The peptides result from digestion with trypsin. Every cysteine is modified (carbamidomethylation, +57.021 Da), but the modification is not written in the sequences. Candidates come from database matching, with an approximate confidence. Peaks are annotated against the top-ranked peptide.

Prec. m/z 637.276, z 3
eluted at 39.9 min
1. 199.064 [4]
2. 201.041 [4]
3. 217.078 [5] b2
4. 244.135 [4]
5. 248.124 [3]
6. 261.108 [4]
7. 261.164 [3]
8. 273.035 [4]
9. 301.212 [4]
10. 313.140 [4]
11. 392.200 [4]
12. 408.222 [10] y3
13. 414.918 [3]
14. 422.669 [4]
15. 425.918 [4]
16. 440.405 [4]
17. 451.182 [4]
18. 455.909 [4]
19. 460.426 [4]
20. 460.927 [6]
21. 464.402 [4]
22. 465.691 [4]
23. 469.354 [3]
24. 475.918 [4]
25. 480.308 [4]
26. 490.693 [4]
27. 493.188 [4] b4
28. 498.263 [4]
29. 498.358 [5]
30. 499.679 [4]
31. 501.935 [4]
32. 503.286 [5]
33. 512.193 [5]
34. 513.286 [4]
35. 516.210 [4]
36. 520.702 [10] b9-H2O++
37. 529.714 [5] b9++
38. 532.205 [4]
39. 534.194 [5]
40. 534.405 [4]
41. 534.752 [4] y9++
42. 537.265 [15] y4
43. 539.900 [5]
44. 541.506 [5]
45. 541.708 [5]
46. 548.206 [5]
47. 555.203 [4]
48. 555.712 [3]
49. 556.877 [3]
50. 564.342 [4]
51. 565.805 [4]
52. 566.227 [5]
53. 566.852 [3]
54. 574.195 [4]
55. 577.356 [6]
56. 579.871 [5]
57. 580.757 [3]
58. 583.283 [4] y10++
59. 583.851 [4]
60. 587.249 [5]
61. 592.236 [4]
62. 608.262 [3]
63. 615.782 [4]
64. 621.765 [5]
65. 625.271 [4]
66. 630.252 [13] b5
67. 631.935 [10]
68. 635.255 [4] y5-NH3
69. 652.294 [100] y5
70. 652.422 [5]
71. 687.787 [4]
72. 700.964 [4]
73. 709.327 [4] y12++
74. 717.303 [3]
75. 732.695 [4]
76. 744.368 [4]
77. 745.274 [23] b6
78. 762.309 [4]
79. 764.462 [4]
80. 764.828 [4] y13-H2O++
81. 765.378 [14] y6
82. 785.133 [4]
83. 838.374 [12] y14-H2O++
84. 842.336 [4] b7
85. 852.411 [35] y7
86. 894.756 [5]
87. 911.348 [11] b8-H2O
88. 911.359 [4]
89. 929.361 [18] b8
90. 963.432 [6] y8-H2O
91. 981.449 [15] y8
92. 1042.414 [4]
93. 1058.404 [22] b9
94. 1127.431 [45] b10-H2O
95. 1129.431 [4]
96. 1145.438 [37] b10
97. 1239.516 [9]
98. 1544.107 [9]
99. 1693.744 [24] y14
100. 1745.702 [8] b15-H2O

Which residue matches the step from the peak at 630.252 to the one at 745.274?
It works out to 115.022, which fits aspartate (D) (residue mass 115.027).

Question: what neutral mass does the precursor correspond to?
The calculation (m/z − 1.00728) × 3 returns 1908.806 Da.

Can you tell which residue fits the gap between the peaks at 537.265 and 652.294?
The match is aspartate (D): gap 115.029, residue mass 115.027.

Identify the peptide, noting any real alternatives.
DTFEHDPSESIDEFNK
Match confidence: very high, 99%
Close rivals: none in contention

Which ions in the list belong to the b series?
b2, b4, b5, b6, b7, b8, b9 and b10.

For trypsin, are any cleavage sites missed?
No missed sites.

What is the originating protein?
Bcl-2-associated transcription factor 1 (BCLAF1, Q9NYF8), residues 189 to 204.